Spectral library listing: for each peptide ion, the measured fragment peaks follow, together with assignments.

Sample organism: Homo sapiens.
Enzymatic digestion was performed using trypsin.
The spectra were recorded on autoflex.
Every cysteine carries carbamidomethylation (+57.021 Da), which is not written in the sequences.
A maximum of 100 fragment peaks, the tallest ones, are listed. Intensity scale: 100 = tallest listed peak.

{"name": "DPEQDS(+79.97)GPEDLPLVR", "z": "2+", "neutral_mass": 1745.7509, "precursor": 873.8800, "peakList": [[185.09,27],[309.12,24],[327.17,16],[342.13,38,"b3"],[342.44,12],[343.13,16],[430.22,13],[470.18,25,"b4"],[471.18,38],[484.33,70,"y4"],[485.08,16],[485.32,17],[520.19,37],[531.20,28],[533.29,21],[563.24,12],[585.20,24,"b5"],[586.23,14],[587.21,26],[597.41,100,"y5"],[598.40,20],[608.21,31],[625.25,47],[632.61,41],[636.21,23],[639.75,24],[654.23,23,"b6-H3PO4"],[654.35,24],[667.21,15],[694.24,20],[695.84,28],[703.33,19,"y12^2"],[704.32,25],[711.26,23,"b7-H3PO4"],[712.25,24],[712.43,30,"y6"],[712.48,20],[725.27,27],[727.41,28],[729.82,22],[737.78,14],[751.37,29],[758.37,32],[773.67,22],[787.29,37],[807.87,26,"y14-NH3^2"],[808.86,24],[809.22,26],[810.24,17],[815.89,63],[816.37,25,"y14^2"],[817.31,18],[824.34,15],[824.39,22],[824.85,53],[824.90,92,"precursor-H3PO4^2"],[825.39,63],[827.33,32],[834.41,23],[856.36,25],[857.86,18],[865.37,30,"precursor-NH3^2"],[865.87,58,"precursor-NH3^2 M+1"],[866.90,22],[875.85,29],[880.39,20],[886.10,12],[886.30,22],[915.47,21],[923.94,18],[938.49,25],[938.52,38,"y8"],[939.54,19],[961.41,23],[992.55,14],[995.55,42,"y9"],[1017.33,15,"b9-H2O"],[1033.42,18],[1034.35,15],[1035.33,17,"b9"],[1053.39,14],[1065.57,20],[1079.32,20],[1114.52,20],[1150.35,33,"b10"],[1151.36,34,"b10 M+1"],[1170.45,18],[1179.58,33,"y11-H3PO4"],[1179.62,13],[1234.57,17],[1247.03,18],[1262.51,26,"b12-H3PO4"],[1264.43,22],[1277.55,13],[1278.60,19],[1293.67,15],[1319.62,14],[1389.67,18],[1390.64,12],[1555.13,26]]}
Estimated probability: 99%

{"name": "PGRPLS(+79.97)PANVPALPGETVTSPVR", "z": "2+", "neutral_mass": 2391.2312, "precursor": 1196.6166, "peakList": [[257.16,2,"y2-NH3"],[297.16,1],[311.18,5,"b3"],[311.19,2],[352.16,2],[354.21,4,"y3-NH3"],[423.17,2],[432.25,2],[441.24,2],[441.25,3,"y4-NH3"],[458.27,1,"y4"],[460.23,1],[484.25,1],[493.32,4,"a5"],[510.22,2],[517.27,2],[521.28,2],[521.32,6,"b5"],[522.29,2],[540.34,1],[542.29,1,"y5-NH3"],[546.33,2],[559.20,2],[559.32,2,"y5"],[590.34,37,"b6-H3PO4"],[591.30,1],[591.35,4],[632.37,2],[653.28,1],[658.40,1,"y6"],[688.30,3],[688.40,2],[693.24,2],[717.40,1],[725.39,2],[743.42,2],[758.40,1],[759.43,2,"y7"],[759.45,3],[762.35,2],[785.42,1],[792.89,2],[799.33,2],[829.47,2],[839.94,1],[842.38,2],[857.41,2],[863.48,2],[868.44,1],[872.47,3,"b9-H3PO4"],[874.47,1],[893.92,2],[918.99,1,"b19-H3PO4^2"],[943.54,2],[944.55,2],[945.50,2,"y9"],[972.45,2],[988.49,2],[989.56,2],[998.53,1],[1012.54,2],[1025.53,2,"y10-NH3"],[1042.54,1,"y10"],[1042.57,2],[1043.56,6],[1056.44,1],[1062.21,2],[1069.51,1,"b10"],[1071.09,1],[1080.12,1],[1083.60,1],[1113.09,2],[1113.12,2],[1113.62,5],[1117.61,1],[1126.13,2],[1128.10,2],[1133.13,3],[1134.14,3],[1136.34,1],[1138.62,4,"y11-NH3"],[1139.12,11],[1139.16,1],[1142.14,3],[1147.64,56,"precursor-H3PO4^2"],[1148.13,100,"precursor-H3PO4^2 M+1"],[1149.16,9],[1149.37,2],[1156.63,22],[1157.67,2],[1168.58,2],[1174.61,2],[1176.12,3],[1182.12,2],[1187.60,3,"precursor-H2O^2"],[1188.12,3,"precursor-NH3^2"],[1199.97,2],[1252.72,1,"b13-H3PO4"],[1323.72,5,"y13"],[1323.74,1]]}
Estimated probability: 99%

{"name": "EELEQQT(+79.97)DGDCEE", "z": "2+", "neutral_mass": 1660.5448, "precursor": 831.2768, "peakList": [[244.14,14],[250.15,20],[259.09,41,"b2"],[277.11,15,"y2"],[290.08,28],[347.19,19],[372.17,27,"b3"],[401.12,18],[419.12,19,"y3-H2O"],[426.18,20],[437.13,57,"y3"],[462.13,19,"int(GDCE)"],[464.21,14],[473.22,16,"a4"],[484.21,18],[499.18,21],[501.21,30,"b4"],[520.22,15],[539.69,17],[552.16,21,"y4"],[554.73,28],[573.15,17],[573.17,14],[592.19,17],[604.72,32],[609.18,34,"y5"],[611.27,25,"b5-H2O"],[612.72,15],[613.21,21],[613.25,15],[615.77,14],[616.26,16],[621.19,14],[627.23,42],[629.28,84,"b5"],[631.25,20],[632.21,19],[649.76,15],[660.19,22],[663.76,28],[670.34,16],[673.70,14],[677.74,15],[679.79,19],[685.77,15],[692.25,17],[697.31,25],[708.75,20],[708.76,17],[709.26,43],[721.75,16],[725.84,19],[727.83,40],[734.32,15],[746.25,27],[756.26,19],[757.33,61,"b6"],[769.34,23],[773.29,25],[773.78,31],[773.84,18],[774.82,35],[774.89,16],[775.80,15],[781.82,16],[781.87,22],[782.29,19,"precursor-H3PO4^2"],[782.78,30,"precursor-H3PO4^2 M+1"],[782.81,65],[783.30,40],[783.33,21],[784.36,70],[784.80,21],[789.23,16],[790.01,19],[790.21,25],[796.35,15],[800.70,16],[807.24,85,"y7-H3PO4"],[808.23,16],[813.38,16],[822.30,21],[823.33,20],[823.78,14],[833.34,100],[833.39,25],[841.38,15],[854.26,17],[902.26,15],[917.29,16],[918.26,21],[955.40,31,"b8-H3PO4"],[962.21,16],[980.24,17],[1033.28,28,"y8"],[1054.39,18],[1146.46,15],[1192.39,14,"y10-H3PO4"],[1225.42,40,"b10"],[1226.45,16]]}
Estimated probability: 99%